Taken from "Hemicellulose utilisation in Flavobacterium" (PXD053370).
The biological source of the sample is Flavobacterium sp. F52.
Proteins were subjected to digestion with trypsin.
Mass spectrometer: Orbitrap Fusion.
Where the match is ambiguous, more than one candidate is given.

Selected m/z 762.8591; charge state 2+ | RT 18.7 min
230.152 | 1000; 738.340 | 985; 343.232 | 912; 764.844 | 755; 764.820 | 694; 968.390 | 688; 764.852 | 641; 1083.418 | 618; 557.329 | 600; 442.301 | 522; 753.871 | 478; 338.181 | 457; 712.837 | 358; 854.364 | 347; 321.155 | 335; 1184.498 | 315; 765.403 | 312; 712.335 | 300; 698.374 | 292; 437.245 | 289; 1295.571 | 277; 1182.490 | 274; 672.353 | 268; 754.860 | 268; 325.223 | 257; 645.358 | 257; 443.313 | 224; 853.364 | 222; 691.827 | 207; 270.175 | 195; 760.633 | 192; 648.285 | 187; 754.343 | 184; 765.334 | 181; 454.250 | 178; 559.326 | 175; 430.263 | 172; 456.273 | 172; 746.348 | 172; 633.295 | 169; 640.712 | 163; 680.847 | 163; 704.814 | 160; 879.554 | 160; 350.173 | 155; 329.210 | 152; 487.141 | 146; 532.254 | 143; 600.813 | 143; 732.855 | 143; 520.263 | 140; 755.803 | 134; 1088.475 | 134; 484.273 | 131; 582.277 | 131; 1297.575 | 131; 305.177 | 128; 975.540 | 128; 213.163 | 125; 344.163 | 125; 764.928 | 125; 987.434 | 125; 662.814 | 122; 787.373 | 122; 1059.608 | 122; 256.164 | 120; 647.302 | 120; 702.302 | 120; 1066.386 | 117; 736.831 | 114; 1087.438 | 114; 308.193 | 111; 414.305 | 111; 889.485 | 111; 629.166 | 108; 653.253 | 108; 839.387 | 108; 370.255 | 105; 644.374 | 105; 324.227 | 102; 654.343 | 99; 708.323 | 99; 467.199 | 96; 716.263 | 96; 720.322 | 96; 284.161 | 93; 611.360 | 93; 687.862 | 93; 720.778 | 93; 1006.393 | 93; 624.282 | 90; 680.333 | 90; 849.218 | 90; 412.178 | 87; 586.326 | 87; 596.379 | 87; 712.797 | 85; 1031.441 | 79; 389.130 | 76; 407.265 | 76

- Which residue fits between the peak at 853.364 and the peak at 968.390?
  The gap is 115.026, which matches aspartate (D), residue mass 115.027.

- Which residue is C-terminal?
  Arginine, R.

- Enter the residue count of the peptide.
  Number of residues: 13.

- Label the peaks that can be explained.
  338.181  y(2)
437.245  y(3)
738.340  y(6)
853.364  y(7)
968.390  y(8)
1083.418  y(9)
1182.490  y(10)
1295.571  y(11)
648.285  y(11)^2+
712.335  y(12)^2+
230.152  b(2)
343.232  b(3)
442.301  b(4)
557.329  b(5)
672.353  b(6)
787.373  b(7)
1088.475  b(10)
321.155  y(2)-NH3
720.322  y(6)-H2O
1066.386  y(9)-NH3
325.223  b(3)-H2O
654.343  b(6)-H2O
414.305  a(4)
754.343  p-NH3^2+
712.837  y(12)^2+ isotope

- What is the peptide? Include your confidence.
  1) TKLVDDDGEDVYR	99%

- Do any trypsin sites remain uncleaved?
  Missed after K2; count 1.